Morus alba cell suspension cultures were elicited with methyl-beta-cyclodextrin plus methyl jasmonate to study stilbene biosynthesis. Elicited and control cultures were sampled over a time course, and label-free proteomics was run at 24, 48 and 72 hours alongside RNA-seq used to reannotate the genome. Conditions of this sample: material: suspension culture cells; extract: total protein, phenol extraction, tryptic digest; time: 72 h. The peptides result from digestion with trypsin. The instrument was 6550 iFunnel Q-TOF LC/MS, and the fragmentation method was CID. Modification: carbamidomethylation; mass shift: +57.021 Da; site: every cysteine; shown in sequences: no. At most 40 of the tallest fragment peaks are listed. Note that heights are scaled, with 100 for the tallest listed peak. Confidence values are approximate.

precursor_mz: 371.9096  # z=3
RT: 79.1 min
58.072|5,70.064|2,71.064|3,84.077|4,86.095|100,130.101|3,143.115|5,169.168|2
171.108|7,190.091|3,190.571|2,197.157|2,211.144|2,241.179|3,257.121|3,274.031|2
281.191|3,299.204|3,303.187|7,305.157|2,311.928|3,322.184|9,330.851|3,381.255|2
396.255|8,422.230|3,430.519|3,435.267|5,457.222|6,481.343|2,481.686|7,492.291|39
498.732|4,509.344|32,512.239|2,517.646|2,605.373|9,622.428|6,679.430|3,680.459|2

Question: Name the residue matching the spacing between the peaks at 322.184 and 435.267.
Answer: The observed gap, 113.083, agrees with the residue mass of leucine or isoleucine (L/I), 113.084.

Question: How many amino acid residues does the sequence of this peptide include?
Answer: 10 residues.

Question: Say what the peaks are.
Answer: 322.18 [y2 +FR]; 435.27 [y3 +I]; 492.29 [y4 +G]; 605.37 [y5 +L]; 303.19 [y5^2]; 299.20 [b3 +KGL]; 396.26 [b4 +P]; 509.34 [b5 +I]; 622.43 [b6 +L]; 305.16 [y2-NH3]; 281.19 [b3-H2O]; 481.34 [a5]; 211.14 [int. LP]; 70.06 [immonium P]; 86.10 [immonium L/I]

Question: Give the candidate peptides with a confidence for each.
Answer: KGLPILGIFR [99%]

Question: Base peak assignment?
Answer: The signal at m/z 86.095 corresponds to immonium L/I, namely the immonium ion of leucine or isoleucine.

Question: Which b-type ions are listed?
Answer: b3, b4, b5 and b6.

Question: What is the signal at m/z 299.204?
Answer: Peak m/z 299.204 -> b3: the first 3 residues (KGL), charge 1+.